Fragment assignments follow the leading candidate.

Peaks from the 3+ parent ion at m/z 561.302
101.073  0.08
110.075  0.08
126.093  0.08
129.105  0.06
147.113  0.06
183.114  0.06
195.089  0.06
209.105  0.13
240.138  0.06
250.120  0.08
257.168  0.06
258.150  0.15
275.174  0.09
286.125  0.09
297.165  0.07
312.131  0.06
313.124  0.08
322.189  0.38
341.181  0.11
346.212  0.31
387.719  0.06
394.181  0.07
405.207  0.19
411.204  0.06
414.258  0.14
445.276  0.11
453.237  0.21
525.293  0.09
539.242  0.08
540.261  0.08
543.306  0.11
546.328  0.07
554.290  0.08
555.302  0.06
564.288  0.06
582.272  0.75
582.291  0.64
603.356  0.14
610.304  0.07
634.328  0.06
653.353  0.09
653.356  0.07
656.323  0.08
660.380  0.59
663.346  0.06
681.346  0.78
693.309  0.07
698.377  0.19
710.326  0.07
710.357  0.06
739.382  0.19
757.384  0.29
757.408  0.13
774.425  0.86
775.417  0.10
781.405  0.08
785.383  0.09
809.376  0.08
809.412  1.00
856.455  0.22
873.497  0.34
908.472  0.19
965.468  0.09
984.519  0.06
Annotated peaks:
* 147.113 = y1
* 275.174 = y2
* 346.212 = y3
* 445.276 = y4
* 546.328 = y5
* 603.356 = y6
* 660.380 = y7
* 774.425 = y8
* 387.719 = y8²⁺
* 873.497 = y9
* 209.105 = b2
* 322.189 = b3
* 453.237 = b4
* 582.272 = b5
* 681.346 = b6
* 341.181 = b6²⁺
* 809.412 = b7
* 405.207 = b7²⁺
* 908.472 = b8
* 540.261 = b10²⁺
* 258.150 = y2-NH3
* 757.384 = y8-NH3
* 856.455 = y9-NH3
* 984.519 = y10-NH3
* 663.346 = b6-H2O
* 610.304 = b12-H2O²⁺
* 653.353 = a6
* 781.405 = a7
* 555.302 = p-H2O³⁺
* 101.073 = Q immonium
* 110.075 = H immonium
Candidate: AHLMEVQVNGGTVAQK (confidence 0.99)
PTMs: none; Formula: C71H120N22O23S; Intensity explained: 69%; Cleavages seen: 14 of 15; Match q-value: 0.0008; Neutral mass: 1680.884 Da; Residues the ladder does not order: A1-H2

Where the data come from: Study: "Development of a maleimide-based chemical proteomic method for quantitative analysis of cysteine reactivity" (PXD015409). organism=Chlamydomonas reinhardtii. Sample conditions: strain: CC-2895 6145c mt-; genotype: wild type; material: cells; medium: Tris-acetate-phosphate (TAP); time: mid-log phase; treatment: N-propargylmaleimide labelling. The proteins underwent trypsin digestion. Tandem mass spectra were obtained on TripleTOF 5600.